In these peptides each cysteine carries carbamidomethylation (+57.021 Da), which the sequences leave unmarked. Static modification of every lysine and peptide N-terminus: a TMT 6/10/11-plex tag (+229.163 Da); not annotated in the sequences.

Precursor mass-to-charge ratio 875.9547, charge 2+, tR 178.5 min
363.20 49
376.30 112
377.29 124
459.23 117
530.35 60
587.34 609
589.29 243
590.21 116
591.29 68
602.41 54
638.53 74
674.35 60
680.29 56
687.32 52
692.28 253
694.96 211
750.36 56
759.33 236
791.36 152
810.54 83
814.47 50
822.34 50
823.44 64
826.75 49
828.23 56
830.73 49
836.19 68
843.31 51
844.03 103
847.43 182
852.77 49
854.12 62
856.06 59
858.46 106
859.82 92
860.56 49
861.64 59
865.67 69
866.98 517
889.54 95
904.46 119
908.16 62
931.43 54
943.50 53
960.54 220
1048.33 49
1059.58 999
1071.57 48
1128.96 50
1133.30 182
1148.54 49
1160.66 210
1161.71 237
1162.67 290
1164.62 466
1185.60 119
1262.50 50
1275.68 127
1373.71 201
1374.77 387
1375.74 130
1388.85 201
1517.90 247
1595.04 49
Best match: QTQPYLVTDLEQS [99%]
Modified residues: only the fixed ones
Theoretical neutral mass: 1749.8988 Da
Mass error: -2.2 ppm
Explained intensity: 50%
Backbone bonds with an ion: 9 of 12
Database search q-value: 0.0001
Source protein: Apoptosis-associated speck-like protein containing a CARD (Pycard, Q8CHK8)
Residues: 181-193
Protein's organism: Rattus norvegicus
Neutral mass: 1749.895 Da
Peak annotations:
363.20,y(3)
459.23,b(2)
587.34,b(3)
591.29,y(5)
674.35,y(6)-H2O
692.28,y(6)
791.36,y(7)
847.43,b(5)
866.98,parent-H2O^2
904.46,y(8)
943.50,b(6)-NH3
960.54,b(6)
1059.58,b(7)
1160.66,b(8)
1164.62,y(10)
1275.68,b(9)
1388.85,b(10)
1517.90,b(11)

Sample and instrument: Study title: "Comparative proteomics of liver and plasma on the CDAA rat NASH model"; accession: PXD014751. The origin of the sample is Rattus norvegicus. Conditions of this sample: strain: Han Wistar (RjHan:WI); time: 12 weeks on diet; diet: CDAA and CSAA animals mixed in one TMT plex. Peptides were produced with trypsin as the protease. The fragmentation method was CID, and the measurements were made on Orbitrap Fusion Lumos. MS2 resolution: low (0.5 m/z tolerance).